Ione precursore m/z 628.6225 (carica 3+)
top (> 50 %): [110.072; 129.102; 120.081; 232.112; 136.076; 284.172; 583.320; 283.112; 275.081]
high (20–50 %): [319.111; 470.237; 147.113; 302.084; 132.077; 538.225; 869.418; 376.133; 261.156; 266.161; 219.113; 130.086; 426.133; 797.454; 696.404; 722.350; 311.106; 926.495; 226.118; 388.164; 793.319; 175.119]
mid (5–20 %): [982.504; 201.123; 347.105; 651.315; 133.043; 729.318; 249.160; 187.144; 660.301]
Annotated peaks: [(147.113, "y1"), (284.172, "y2"), (470.237, "y4"), (583.320, "y5"), (696.404, "y6"), (797.454, "y7"), (926.495, "y8"), (311.106, "b2"), (426.133, "b3"), (129.102, "y1-H2O"), (130.086, "y1-NH3"), (266.161, "y2-H2O"), (660.301, "b6-CH4SO"), (793.319, "b7-H2O"), (283.112, "a2"), (110.072, "H immonium"), (136.076, "Y immonium")]
First choice: M[Oxidation]YDLNASM[Oxidation]ETILGEHK (high, 99%)
Modifications: oxidation on M1 and oxidation on M8
Chemical formula: C79H126N20O29S2
Calculated monoisotopic mass: 1882.8441 Da
Explained intensity: 50%
Cleavages seen: 9 of 15
Observed mass: 1882.846 Da

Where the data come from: The study covers Spodoptera frugiperda and Trichoplusia ni. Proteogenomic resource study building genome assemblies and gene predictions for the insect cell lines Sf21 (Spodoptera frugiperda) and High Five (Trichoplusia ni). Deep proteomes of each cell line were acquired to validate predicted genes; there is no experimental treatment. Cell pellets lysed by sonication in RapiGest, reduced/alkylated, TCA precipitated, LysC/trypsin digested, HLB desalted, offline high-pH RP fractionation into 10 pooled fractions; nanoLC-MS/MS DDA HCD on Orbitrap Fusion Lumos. Sample details: strain: Sf21; material: cells; extract: tryptic peptides, high pH reversed-phase prefractionated; method: MaxQuant Andromeda peak list, HCD FTMS. Proteins were subjected to digestion with trypsin. Processing: isotope clusters collapsed and converted to charge 1; other peaks left as measured.